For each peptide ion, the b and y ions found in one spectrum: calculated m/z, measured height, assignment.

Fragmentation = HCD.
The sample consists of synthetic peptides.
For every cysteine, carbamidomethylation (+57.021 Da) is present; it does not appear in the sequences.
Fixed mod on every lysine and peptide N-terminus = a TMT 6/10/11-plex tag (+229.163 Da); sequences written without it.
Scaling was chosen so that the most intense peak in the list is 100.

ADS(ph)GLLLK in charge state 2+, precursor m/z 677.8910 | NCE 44
376.276(100) <y1>
416.234(73) <b2>
489.360(47) <y2>
301.207(26) <b1>
602.444(22) <y3>
772.549(11) <y5>
753.338(7) <b5>

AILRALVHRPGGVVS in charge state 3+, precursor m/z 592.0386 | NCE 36
342.242(100) <b4 2+>
527.375(67) <b3>
414.291(65) <b2>
301.207(48) <b1>
205.118(44) <y2>
552.366(41) <b8 2+>
1091.632(33) <y11>
671.383(24) <y7>
907.511(24) <y9>
106.050(23) <y1>
785.499(23) <b13 2+>
630.417(21) <b9 2+>
434.303(20) <b6 2+>
483.837(20) <b7 2+>
1020.595(15) <y10>
377.760(11) <b5 2+>
735.965(9) <b12 2+>

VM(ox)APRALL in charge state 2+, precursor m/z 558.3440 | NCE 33
329.239(100) <b1>
400.736(84) <b5 2+>
492.797(84) <b7 2+>
547.311(65) <b3>
245.186(44) <y2>
569.377(43) <y5>
640.414(38) <y6>
787.449(36) <y7>
436.255(28) <b6 2+>
476.274(21) <b2>
132.102(17) <y1>

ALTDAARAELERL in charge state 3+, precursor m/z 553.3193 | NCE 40
630.366(100) <b4>
514.796(58) <y9 2+>
564.814(31) <b9 2+>
730.409(26) <y6>
685.878(25) <b11 2+>
701.403(24) <b5>
301.207(20) <b1>
414.291(20) <b2>
288.203(17) <y2>
621.356(16) <b10 2+>
417.246(14) <y3>
530.330(14) <y4>
659.372(11) <y5>
464.774(10) <b7 2+>
622.833(8) <y11 2+>
772.440(8) <b6>
132.102(5) <y1>
500.293(5) <b8 2+>
479.277(3) <y8 2+>
572.309(3) <y10 2+>
679.375(3) <y12 2+>
443.759(2) <y7 2+>

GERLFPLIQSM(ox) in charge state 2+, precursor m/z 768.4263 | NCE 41
521.816(100) <b7 2+>
465.274(54) <b6 2+>
578.358(53) <b8 2+>
1042.625(50) <b7>
642.387(47) <b9 2+>
166.053(30) <y1>
253.085(25) <y2>
416.748(21) <b5 2+>
572.335(17) <b3>
1155.709(17) <b8>
832.488(16) <b5>
416.234(9) <b2>
685.419(7) <b4>
685.903(6) <b10 2+>
929.541(6) <b6>
1283.767(5) <b9>
287.192(2) <b1>
381.144(2) <y3>
494.228(1) <y4>

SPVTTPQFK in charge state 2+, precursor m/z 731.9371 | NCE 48
317.202(100) <b1>
748.456(70) <y4>
523.344(56) <y2>
376.276(47) <y1>
513.323(29) <b3>
614.371(28) <b4>
651.403(14) <y3>
414.255(9) <b2>
715.419(9) <b5>
849.503(8) <y5>
950.551(4) <y6>
374.731(3) <y4 2+>
1146.672(3) <y8>